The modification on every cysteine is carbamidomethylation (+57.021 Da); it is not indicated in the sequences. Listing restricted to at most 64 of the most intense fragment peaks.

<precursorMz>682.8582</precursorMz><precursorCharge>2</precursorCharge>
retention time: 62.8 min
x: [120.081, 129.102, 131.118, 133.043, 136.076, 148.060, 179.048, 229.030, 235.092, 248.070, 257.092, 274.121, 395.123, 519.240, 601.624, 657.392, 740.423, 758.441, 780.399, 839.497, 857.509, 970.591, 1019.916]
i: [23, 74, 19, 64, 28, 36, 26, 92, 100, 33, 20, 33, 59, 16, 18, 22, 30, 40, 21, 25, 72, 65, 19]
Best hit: KITNSLTVLCSE 99%
Mods: only the fixed ones | Calculated monoisotopic mass: 1363.7017 Da | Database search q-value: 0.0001 | Protein: Eukaryotic translation initiation factor 3 subunit J (EIF3J, O75822) | Residues: 198-209 | Taxon: Homo sapiens | Observed mass: 1363.702 Da
Fragment ions: 148.060 = y1 +E | 235.092 = y2 +S | 395.123 = y3 +C | 657.392 = b6 | 758.441 = b7 +T | 857.509 = b8 +V | 970.591 = b9 +L | 740.423 = b7-H2O | 839.497 = b8-H2O | 248.070 = int CS | 274.121 = int LC | 133.043 = imm(C(cam))

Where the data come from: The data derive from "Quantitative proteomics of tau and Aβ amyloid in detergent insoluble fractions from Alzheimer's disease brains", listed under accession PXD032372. Sample source (organism): Homo sapiens. Recorded for this sample: material: frontal cortex; clinical group: Alzheimer's disease. Digested with Lys-N. The measurements used Orbitrap Eclipse as the mass spectrometer and HCD for fragmentation.